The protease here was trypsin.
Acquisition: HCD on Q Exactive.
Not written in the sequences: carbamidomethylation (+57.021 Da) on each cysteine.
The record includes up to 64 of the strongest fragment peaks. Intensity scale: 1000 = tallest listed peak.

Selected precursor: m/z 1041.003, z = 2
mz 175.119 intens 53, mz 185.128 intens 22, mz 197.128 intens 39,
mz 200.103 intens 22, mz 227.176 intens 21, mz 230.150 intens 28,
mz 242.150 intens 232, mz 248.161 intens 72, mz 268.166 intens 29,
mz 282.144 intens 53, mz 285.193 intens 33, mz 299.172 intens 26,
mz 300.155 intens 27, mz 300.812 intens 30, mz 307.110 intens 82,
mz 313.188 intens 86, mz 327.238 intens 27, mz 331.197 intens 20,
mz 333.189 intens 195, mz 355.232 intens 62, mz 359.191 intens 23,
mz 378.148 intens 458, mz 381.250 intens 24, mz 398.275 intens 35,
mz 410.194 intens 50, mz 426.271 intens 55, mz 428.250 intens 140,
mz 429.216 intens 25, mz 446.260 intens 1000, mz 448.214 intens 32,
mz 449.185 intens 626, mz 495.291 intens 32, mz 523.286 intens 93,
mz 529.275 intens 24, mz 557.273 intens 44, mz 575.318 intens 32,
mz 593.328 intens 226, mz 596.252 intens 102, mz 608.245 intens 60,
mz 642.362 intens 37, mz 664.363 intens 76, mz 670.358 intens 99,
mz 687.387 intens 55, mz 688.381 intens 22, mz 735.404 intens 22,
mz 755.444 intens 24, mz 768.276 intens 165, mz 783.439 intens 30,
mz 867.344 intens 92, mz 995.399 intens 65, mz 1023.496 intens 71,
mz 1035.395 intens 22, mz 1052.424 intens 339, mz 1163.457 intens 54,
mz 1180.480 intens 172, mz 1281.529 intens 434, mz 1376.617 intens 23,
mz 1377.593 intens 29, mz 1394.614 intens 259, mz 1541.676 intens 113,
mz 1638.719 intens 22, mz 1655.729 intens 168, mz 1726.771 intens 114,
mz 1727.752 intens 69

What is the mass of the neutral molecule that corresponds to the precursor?
Take the m/z, subtract 1.00728, multiply what remains by 2, and you get 2079.991 Da.

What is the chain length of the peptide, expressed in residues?
The peptide has 19 residues.

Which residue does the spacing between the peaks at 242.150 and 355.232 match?
The gap equals 113.082 and corresponds to leucine or isoleucine (L/I), which has a residue mass of 113.084.

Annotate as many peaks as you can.
y1+ +R at 175.119, y3+ +GT at 333.189, y4+ +N(+0.98) at 448.214, y5+ +C at 608.245, y6+ +C at 768.276, y7+ +V at 867.344, y8+ +Q at 995.399, y9+ +G at 1052.424, y10+ +Q at 1180.480, y11+ +T at 1281.529, y12+ +L at 1394.614, y13+ +F at 1541.676, y14+ +N at 1655.729, y15+ +A at 1726.771, b3+ +GAL at 242.150, b4+ +L at 355.232, b5+ +A at 426.271, b7+ +NF at 687.387, y9-NH3+ at 1035.395, y10-NH3+ at 1163.457, y12-NH3+ at 1377.593, b6-NH3+ at 523.286, b7-NH3+ at 670.358, b8-NH3+ at 783.439, a4+ at 327.238, a5+ at 398.275, internal AL at 185.128, internal LL at 227.176, internal LAN at 299.172

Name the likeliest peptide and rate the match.
  GALLANFLTQGQVCCN(+0.98)GTR, confident

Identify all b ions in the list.
b3, b4, b5 and b7.

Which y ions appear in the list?
y1, y3, y4, y5, y6, y7, y8, y9, y10, y11, y12, y13, y14 and y15.

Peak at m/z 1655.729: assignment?
The signal at m/z 1655.729 is annotated y14+: the last 14 residues (NFLTQGQVCCNGTR), charge 1+.